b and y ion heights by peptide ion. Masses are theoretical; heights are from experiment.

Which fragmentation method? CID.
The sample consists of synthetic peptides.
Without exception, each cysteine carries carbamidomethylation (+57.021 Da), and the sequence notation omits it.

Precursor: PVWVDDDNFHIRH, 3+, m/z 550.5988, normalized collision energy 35
156.077 [0.01] "y1"
197.128 [0.04] "b2"
213.135 [0.01] "y3^2"
281.664 [0.01] "y4^2"
312.178 [0.02] "y2"
355.198 [0.01] "y5^2"
383.208 [0.03] "b3"
412.220 [0.04] "y6^2"
425.262 [0.02] "y3"
469.733 [0.05] "y7^2"
482.276 [0.02] "b4"
527.247 [0.06] "y8^2"
562.321 [0.02] "y4"
584.760 [0.06] "y9^2"
597.303 [0.01] "b5"
613.267 [0.02] "b10^2"
634.294 [0.16] "y10^2"
709.389 [0.01] "y5"
712.330 [0.01] "b6"
727.334 [1.00] "y11^2"
747.860 [0.05] "b12^2"
776.868 [0.09] "y12^2"
823.432 [0.01] "y6"
827.357 [0.01] "b7"
938.459 [0.01] "y7"
941.400 [0.01] "b8"
1053.486 [0.01] "y8"
1088.468 [0.01] "b9"
1168.513 [0.01] "y9"
1267.581 [0.01] "y10"
1338.611 [0.01] "b11"

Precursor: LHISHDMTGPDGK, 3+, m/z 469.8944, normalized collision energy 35
147.113 [0.01] "y1"
160.084 [0.01] "y3^2"
204.134 [0.29] "y2"
208.611 [0.01] "y4^2"
226.137 [0.01] "b4^2"
251.150 [0.36] "b2"
287.645 [0.01] "y6^2"
294.666 [0.08] "b5^2"
319.161 [0.01] "y3"
352.180 [0.26] "b6^2"
353.165 [0.15] "y7^2"
364.234 [0.08] "b3"
410.679 [0.01] "y8^2"
416.214 [0.04] "y4"
417.700 [0.14] "b7^2"
451.266 [0.02] "b4"
473.235 [0.02] "y5"
479.208 [0.12] "y9^2"
496.735 [0.07] "b9^2"
522.724 [0.18] "y10^2"
545.261 [0.02] "b10^2"
574.283 [0.27] "y6"
579.266 [1.00] "y11^2"
588.325 [0.03] "b5"
602.774 [0.89] "b11^2"
631.285 [0.04] "b12^2"
647.796 [0.10] "y12^2"
703.352 [0.05] "b6"
705.324 [0.14] "y7"
820.351 [0.07] "y8"
834.393 [0.05] "b7"
935.440 [0.03] "b8"
957.409 [0.01] "y9"
992.462 [0.03] "b9"
1044.442 [0.01] "y10"

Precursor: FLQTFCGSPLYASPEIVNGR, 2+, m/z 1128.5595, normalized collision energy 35
346.183 [0.04] "y3"
389.218 [0.02] "b3"
445.252 [0.16] "y4"
490.266 [0.02] "b4"
553.285 [0.01] "y10^2"
558.336 [0.09] "y5"
637.334 [0.07] "b5"
658.354 [0.01] "y12^2"
687.378 [0.02] "y6"
701.870 [0.01] "y13^2"
730.381 [0.02] "y14^2"
784.431 [0.86] "y7"
797.365 [0.06] "b6"
810.396 [0.01] "y15^2"
854.387 [0.05] "b7"
871.463 [0.86] "y8"
883.930 [0.01] "y16^2"
934.454 [0.06] "y17^2"
941.419 [0.19] "b8"
942.500 [0.69] "y9"
998.483 [0.19] "y18^2"
1038.471 [0.02] "b9"
1055.025 [0.03] "y19^2"
1105.564 [0.43] "y10"
1151.555 [0.09] "b10"
1218.648 [0.02] "y11"
1314.619 [0.19] "b11"
1315.700 [1.00] "y12"
1385.656 [0.25] "b12"
1402.733 [0.11] "y13"
1459.754 [0.23] "y14"
1472.688 [0.26] "b13"
1619.785 [0.24] "y15"
1698.783 [0.02] "b15"
1766.853 [0.04] "y16"
1811.867 [0.08] "b16"
1867.901 [0.04] "y17"
1910.936 [0.06] "b17"
1995.959 [0.01] "y18"

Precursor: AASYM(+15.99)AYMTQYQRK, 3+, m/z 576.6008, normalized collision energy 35
216.140 [0.01] "y3^2"
230.114 [0.01] "b3"
303.214 [0.01] "y2"
361.701 [0.01] "y5^2"
393.177 [0.01] "b4"
412.225 [0.01] "y6^2"
431.272 [0.02] "y3"
540.212 [0.04] "b5"
559.277 [0.20] "y8^2"
594.795 [0.07] "y9^2"
611.249 [0.01] "b6"
668.313 [0.15] "y10^2"
722.394 [0.01] "y5"
749.844 [0.18] "y11^2"
774.313 [0.01] "b7"
791.345 [0.01] "b13^2"
793.361 [1.00] "y12^2"
823.442 [0.01] "y6"
828.879 [0.03] "y13^2"
905.353 [0.01] "b8"
954.483 [0.01] "y7"
1006.401 [0.02] "b9"
1117.546 [0.01] "y8"
1134.459 [0.01] "b10"
1188.583 [0.01] "y9"

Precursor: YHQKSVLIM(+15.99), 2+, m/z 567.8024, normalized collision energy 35
166.053 [0.26] "y1"
279.137 [0.31] "y2"
279.145 [0.31] "b4^2"
301.130 [0.83] "b2"
372.195 [0.04] "b6^2"
392.221 [0.11] "y3"
429.188 [0.30] "b3"
485.279 [0.69] "b8^2"
486.271 [0.48] "y8^2"
491.290 [0.08] "y4"
557.283 [0.07] "b4"
578.322 [0.02] "y5"
644.315 [0.14] "b5"
706.417 [0.24] "y6"
743.383 [0.17] "b6"
834.475 [0.60] "y7"
856.468 [0.53] "b7"
969.552 [1.00] "b8"
971.534 [0.02] "y8"

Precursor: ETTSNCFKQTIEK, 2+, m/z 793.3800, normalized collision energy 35
231.098 [0.01] "b2"
276.155 [0.16] "y2"
332.145 [0.01] "b3"
389.239 [0.14] "y3"
419.177 [0.03] "b4"
490.287 [0.31] "y4"
527.273 [0.08] "y8^2"
533.220 [0.03] "b5"
548.740 [0.02] "b9^2"
584.295 [0.19] "y9^2"
599.264 [0.05] "b10^2"
618.346 [0.39] "y5"
627.811 [0.46] "y10^2"
678.335 [1.00] "y11^2"
693.251 [0.11] "b6"
720.327 [0.14] "b12^2"
728.859 [0.48] "y12^2"
746.441 [0.30] "y6"
840.319 [0.04] "b7"
893.509 [0.38] "y7"
968.414 [0.08] "b8"
1053.540 [0.38] "y8"
1096.473 [0.18] "b9"
1167.583 [0.27] "y9"
1197.521 [0.14] "b10"
1254.615 [0.15] "y10"
1310.604 [0.31] "b11"
1355.662 [0.08] "y11"
1439.647 [0.29] "b12"

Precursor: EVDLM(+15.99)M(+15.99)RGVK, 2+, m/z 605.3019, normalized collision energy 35
229.118 [0.10] "b2"
246.181 [0.40] "y2"
303.203 [0.01] "y3"
344.145 [0.01] "b3"
377.191 [0.01] "y6^2"
433.733 [0.01] "y7^2"
454.204 [0.01] "b7^2"
457.229 [0.01] "b4"
459.304 [0.04] "y4"
482.715 [0.08] "b8^2"
491.246 [0.51] "y8^2"
532.249 [0.05] "b9^2"
751.300 [0.01] "b6"
753.375 [0.01] "y6"
866.459 [0.01] "y7"
907.401 [0.01] "b7"
964.423 [0.46] "b8"
981.486 [1.00] "y8"
1063.491 [0.20] "b9"
1080.554 [0.04] "y9"

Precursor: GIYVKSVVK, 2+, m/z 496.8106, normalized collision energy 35
147.113 [0.02] "y1"
171.113 [0.03] "b2"
246.181 [0.02] "y2"
280.692 [0.01] "y5^2"
330.226 [0.01] "y6^2"
334.176 [0.16] "b3"
345.250 [0.01] "y3"
374.224 [0.01] "b7^2"
411.758 [1.00] "y7^2"
432.282 [0.15] "y4"
433.245 [0.07] "b4"
468.300 [0.06] "y8^2"
560.377 [0.28] "y5"
561.340 [0.07] "b5"
648.372 [0.01] "b6"
659.445 [0.27] "y6"
747.440 [0.03] "b7"
822.508 [0.33] "y7"
846.508 [0.10] "b8"
935.592 [0.01] "y8"

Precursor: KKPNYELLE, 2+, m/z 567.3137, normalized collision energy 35
257.197 [0.05] "b2"
261.145 [0.15] "y2"
316.182 [0.01] "b5^2"
354.250 [0.01] "b3"
374.229 [0.02] "y3"
380.703 [0.01] "b6^2"
437.245 [0.17] "b7^2"
468.293 [0.03] "b4"
493.787 [1.00] "b8^2"
503.266 [0.06] "y8^2"
503.271 [0.06] "y4"
631.356 [0.07] "b5"
666.334 [0.01] "y5"
760.399 [0.13] "b6"
780.377 [0.01] "y6"
873.483 [0.39] "b7"
877.430 [0.24] "y7"
986.567 [0.28] "b8"
1005.525 [0.05] "y8"

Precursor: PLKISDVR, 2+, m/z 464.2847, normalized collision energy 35
175.119 [0.45] "y1"
211.144 [0.06] "b2"
238.627 [0.02] "y4^2"
270.181 [0.02] "b5^2"
274.187 [1.00] "y2"
295.169 [0.21] "y5^2"
327.695 [0.08] "b6^2"
339.239 [0.21] "b3"
359.216 [0.11] "y6^2"
377.229 [0.08] "b7^2"
389.214 [0.09] "y3"
415.758 [0.14] "y7^2"
452.323 [0.46] "b4"
476.246 [0.07] "y4"
539.355 [0.21] "b5"
589.330 [0.26] "y5"
654.382 [0.88] "b6"
717.425 [0.14] "y6"
753.451 [0.22] "b7"
830.509 [0.02] "y7"

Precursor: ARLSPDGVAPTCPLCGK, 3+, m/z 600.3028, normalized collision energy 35
171.118 [0.01] "b3^2"
204.134 [0.01] "y2"
214.634 [0.01] "b4^2"
228.146 [0.01] "b2"
239.128 [0.01] "y4^2"
263.161 [0.01] "b5^2"
287.655 [0.01] "y5^2"
320.674 [0.01] "b6^2"
341.230 [0.01] "b3"
349.185 [0.01] "b7^2"
364.165 [0.03] "y3"
367.670 [0.01] "y6^2"
398.719 [0.24] "b8^2"
428.262 [0.01] "b4"
434.238 [0.77] "b9^2"
466.720 [1.00] "y8^2"
477.249 [0.01] "y4"
482.764 [0.02] "b10^2"
502.239 [0.23] "y9^2"
525.314 [0.02] "b5"
533.288 [0.06] "b11^2"
551.773 [0.05] "y10^2"
574.302 [0.11] "y5"
580.284 [0.04] "y11^2"
613.303 [0.06] "b12^2"
637.797 [0.01] "y12^2"
640.341 [0.03] "b6"
661.830 [0.01] "b13^2"
686.323 [0.02] "y13^2"
697.363 [0.06] "b7"
718.372 [0.05] "b14^2"
734.332 [0.06] "y6"
786.381 [0.03] "y15^2"
796.431 [0.27] "b8"
798.387 [0.16] "b15^2"
826.898 [0.03] "b16^2"
835.380 [0.02] "y7"
864.432 [0.01] "y16^2"
867.468 [0.51] "b9"
932.433 [0.54] "y8"
1003.470 [0.05] "y9"
1065.569 [0.01] "b11"
1102.538 [0.01] "y10"
1159.560 [0.01] "y11"
1225.599 [0.01] "b12"
1322.652 [0.01] "b13"